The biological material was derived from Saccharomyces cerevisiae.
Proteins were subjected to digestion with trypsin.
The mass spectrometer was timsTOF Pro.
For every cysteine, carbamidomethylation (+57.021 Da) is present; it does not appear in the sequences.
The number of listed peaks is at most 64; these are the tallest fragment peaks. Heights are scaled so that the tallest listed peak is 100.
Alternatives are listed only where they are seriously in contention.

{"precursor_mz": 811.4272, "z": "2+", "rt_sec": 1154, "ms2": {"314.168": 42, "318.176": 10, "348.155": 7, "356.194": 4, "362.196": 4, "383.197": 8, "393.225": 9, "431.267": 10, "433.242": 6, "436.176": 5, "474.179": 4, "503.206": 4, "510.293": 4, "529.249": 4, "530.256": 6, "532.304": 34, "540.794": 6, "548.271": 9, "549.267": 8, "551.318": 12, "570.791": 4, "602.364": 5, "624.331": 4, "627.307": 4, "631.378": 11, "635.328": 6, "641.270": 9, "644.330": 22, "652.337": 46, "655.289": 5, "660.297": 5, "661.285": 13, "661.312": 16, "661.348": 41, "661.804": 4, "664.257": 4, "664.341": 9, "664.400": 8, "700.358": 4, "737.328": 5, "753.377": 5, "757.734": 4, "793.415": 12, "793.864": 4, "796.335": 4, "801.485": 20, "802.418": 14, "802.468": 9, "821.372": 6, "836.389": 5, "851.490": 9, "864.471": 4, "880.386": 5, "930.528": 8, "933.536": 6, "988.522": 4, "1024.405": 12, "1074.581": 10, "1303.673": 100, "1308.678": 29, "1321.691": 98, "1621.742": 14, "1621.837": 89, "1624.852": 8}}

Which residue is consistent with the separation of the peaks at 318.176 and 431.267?
A difference of 113.091 is observed; it matches leucine or isoleucine (L/I), residue mass 113.084.

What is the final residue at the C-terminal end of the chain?
Residue: lysine (K).

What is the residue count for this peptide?
17 residues in total.

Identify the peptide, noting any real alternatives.
EALFSGSEGIVTIGGGK
Probability: 99%
Could also be: -

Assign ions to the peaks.
* 314.168 = b_3
* 318.176 = y_4
* 431.267 = y_5
* 530.256 = b_5-H2O
* 532.304 = y_6
* 548.271 = b_5
* 631.378 = y_7
* 801.485 = y_9
* 802.418 = p-H2O++
* 821.372 = b_8
* 930.528 = y_10
* 1074.581 = y_12
* 1308.678 = y_14
* 1621.837 = p

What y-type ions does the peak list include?
y4, y5, y6, y7, y9, y10, y12 and y14.

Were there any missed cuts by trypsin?
There are none.